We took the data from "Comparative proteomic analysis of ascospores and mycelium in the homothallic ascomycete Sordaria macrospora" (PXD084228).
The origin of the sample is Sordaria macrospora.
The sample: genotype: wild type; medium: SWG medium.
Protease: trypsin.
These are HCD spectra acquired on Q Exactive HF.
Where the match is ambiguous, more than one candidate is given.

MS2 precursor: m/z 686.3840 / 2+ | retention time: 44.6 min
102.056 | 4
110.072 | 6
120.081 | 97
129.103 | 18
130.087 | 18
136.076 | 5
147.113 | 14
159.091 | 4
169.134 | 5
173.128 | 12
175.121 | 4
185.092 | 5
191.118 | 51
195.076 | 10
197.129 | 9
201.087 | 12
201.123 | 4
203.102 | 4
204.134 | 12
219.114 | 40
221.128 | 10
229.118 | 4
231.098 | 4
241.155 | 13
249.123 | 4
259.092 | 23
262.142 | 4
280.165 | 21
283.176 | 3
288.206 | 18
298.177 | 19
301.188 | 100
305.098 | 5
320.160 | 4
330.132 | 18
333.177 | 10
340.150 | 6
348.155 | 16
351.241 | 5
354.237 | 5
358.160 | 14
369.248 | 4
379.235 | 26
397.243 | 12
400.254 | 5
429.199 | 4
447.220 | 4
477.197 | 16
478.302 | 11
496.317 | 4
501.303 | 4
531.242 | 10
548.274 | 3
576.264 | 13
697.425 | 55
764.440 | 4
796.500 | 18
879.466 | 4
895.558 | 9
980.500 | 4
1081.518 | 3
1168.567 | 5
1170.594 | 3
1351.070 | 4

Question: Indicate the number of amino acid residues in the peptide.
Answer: 13 residues.

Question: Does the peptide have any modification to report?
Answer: No reportable modification.

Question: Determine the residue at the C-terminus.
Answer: Lysine, written K.

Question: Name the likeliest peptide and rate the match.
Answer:
1. FAEEVVPVTVPGK [99%]

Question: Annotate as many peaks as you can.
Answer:
  102.056 imm(E)
  120.081 imm(F)
  129.103 y1-H2O
  130.087 y1-NH3
  147.113 y1
  169.134 int. VP-CO
  173.128 int. VT-CO
  191.118 a2
  197.129 int. VP
  201.087 int. AE
  201.123 int. VT
  204.134 y2
  219.114 b2
  229.118 int. EV
  231.098 int. EE-CO
  259.092 int. EE
  280.165 int. PVT-H2O
  283.176 y3-H2O
  298.177 int. PVT
  301.188 y3
  320.160 a3
  330.132 int. AEE
  340.150 int. EEV-H2O
  348.155 b3
  358.160 int. EEV
  397.243 int. VPVT
  400.254 y4
  429.199 int. AEEV
  477.197 b4
  501.303 y5
  548.274 a5
  576.264 b5
  697.425 y7
  796.500 y8
  895.558 y9

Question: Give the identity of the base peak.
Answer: The peak at m/z 301.188 belongs to y3, i.e. the last 3 residues (PGK), charge 1+.

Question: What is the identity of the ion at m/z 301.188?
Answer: m/z 301.188 represents y3, namely the last 3 residues (PGK), charge 1+.

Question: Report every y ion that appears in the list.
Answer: y1, y2, y3, y4, y5, y7, y8 and y9.

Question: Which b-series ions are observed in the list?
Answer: b2, b3, b4 and b5.